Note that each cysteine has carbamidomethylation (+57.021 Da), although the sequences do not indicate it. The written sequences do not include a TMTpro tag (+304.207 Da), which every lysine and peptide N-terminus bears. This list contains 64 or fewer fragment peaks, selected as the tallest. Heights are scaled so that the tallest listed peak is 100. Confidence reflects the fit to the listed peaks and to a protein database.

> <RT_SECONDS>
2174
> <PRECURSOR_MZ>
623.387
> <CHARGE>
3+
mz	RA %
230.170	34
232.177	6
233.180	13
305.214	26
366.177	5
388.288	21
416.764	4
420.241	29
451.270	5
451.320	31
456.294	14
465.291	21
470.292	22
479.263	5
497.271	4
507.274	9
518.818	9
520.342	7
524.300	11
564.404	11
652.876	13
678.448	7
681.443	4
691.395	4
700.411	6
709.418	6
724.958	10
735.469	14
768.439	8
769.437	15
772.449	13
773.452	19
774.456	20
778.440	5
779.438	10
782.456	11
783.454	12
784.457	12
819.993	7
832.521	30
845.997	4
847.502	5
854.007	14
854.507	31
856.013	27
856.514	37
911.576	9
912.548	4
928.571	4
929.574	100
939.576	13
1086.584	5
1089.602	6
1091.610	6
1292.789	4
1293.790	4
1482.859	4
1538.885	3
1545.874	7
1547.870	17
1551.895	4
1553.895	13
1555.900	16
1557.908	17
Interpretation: DSKPPGNLK
Reliability: near certain, 99%
Other possibilities: none
Modified residues: only the fixed ones | Formula: C65[13C]21H145N15[15N]6O23 | Monoisotopic mass: 1867.1349 Da | Intensity explained: 45% | Cleavages seen: 8 of 8 | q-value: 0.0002 | From protein: DNA-dependent protein kinase catalytic subunit (PRKDC, P78527)
Fragment annotation: y1+ 451.320, y2+ 564.404, y3+ 678.448, y4+ 735.469, y5+ 832.521, y5++ 416.764, y6+ 929.574, y6++ 465.291, y7++ 681.443, y8++ 724.958, b1+ 420.241, b2+ 507.274, b3+ 939.576, b3++ 470.292, b4++ 518.818, b7++ 652.876, b8++ 709.418, y6-NH3+ 912.548, b8-H2O++ 700.411, a3+ 911.576, int. PPGN 366.177, int. PPGNL 479.263, int. SK 520.342, cleaved tag 305.214

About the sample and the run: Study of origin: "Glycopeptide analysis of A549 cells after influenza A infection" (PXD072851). The sample: organism: Homo sapiens; influenza A virus; strain: A549; material: cells; fraction: F14. Digestion: trypsin. Precursor fragmentation: HCD.